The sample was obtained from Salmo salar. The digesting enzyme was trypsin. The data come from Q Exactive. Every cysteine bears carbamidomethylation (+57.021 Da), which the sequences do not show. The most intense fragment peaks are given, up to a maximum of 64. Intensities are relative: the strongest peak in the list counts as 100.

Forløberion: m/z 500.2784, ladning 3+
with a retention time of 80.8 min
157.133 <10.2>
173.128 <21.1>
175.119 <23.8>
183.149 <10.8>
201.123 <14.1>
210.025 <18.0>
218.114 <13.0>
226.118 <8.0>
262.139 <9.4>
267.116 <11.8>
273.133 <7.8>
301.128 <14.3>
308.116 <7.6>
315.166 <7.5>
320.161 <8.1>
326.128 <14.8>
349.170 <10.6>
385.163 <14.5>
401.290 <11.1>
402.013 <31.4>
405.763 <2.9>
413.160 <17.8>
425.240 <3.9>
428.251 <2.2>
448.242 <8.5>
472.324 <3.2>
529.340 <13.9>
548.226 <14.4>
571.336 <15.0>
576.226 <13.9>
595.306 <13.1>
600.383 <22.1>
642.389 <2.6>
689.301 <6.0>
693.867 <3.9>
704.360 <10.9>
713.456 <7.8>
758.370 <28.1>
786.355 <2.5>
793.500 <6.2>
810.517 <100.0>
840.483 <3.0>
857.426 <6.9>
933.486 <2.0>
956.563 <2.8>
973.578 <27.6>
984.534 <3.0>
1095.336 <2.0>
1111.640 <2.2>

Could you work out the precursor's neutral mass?
1497.813 Da. Working: subtract the proton mass 1.00728 from the m/z, then multiply by 3.

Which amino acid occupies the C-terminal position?
Arginine, i.e. R.

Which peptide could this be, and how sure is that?
ISGMHYPLAQLIR
Estimated probability: 99%

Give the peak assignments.
173.128,a2+
175.119,y1+
201.123,b2+
273.133,internal HY-CO
301.128,internal HY
326.128,internal GMH
401.290,y3+
405.763,y7++
413.160,internal SGMH
529.340,y4+
600.383,y5+
689.301,b6+
713.456,y6+
786.355,b7+
793.500,y7-NH3+
810.517,y7+
956.563,y8-NH3+
973.578,y8+

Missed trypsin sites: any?
None.

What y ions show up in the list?
y1, y3, y4, y5, y6, y7 and y8.